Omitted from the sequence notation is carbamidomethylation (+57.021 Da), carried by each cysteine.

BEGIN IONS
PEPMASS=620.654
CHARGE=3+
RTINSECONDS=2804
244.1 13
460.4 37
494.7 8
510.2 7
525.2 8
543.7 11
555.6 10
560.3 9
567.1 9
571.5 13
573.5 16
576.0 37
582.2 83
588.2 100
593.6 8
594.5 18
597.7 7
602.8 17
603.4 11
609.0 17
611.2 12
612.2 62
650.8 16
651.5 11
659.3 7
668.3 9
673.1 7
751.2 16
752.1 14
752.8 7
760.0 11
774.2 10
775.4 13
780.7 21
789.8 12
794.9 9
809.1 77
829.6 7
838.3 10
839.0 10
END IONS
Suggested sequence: ALSSGGSITS[Phospho]PPLSPALPK
Est. probability: 0.95
Other candidates: nothing close
Mods: phosphorylation on S10 | Chemical formula: C79H135N20O29P | Calculated mass: 1858.9441 Da | Share of listed intensity explained: 61% | Cleavages seen: 11 of 18 | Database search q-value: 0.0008 | Protein's organism: Mus musculus | Observed mass: 1858.940 Da | Order not fixed by the main ion series: A1-L2, G5-S7, P11-L13, P15-A16, P18-K19
Ions assigned:
244.1 → y2
525.2 → y5
612.2 → y6
460.4 → y9^2
543.7 → y10^2
594.5 → y11^2
650.8 → y12^2
751.2 → y15^2
794.9 → y16^2
838.3 → y17^2
560.3 → b7
673.1 → b8
774.2 → b9
752.8 → b16^2
809.1 → b17^2
494.7 → y10-98^2
576.0 → b13-98^2
659.3 → b14-18^2
760.0 → b17-98^2
588.2 → parent-98^3

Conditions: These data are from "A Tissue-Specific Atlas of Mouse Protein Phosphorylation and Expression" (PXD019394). Material from Mus musculus was analysed. Tissue protein extracts separated by SDS-PAGE (65 µg), gel slices digested in-gel with trypsin; phosphopeptides enriched by SCX fractionation and IMAC; LC-MS/MS on LTQ-Velos-Orbitrap. Sample conditions: run type: fraction series; material: testis; extract: phosphopeptides, SCX-IMAC enrichment; fraction: 4. Proteolytic enzyme: trypsin. Fragmentation | CID. Fragment tolerance: 0.5 m/z.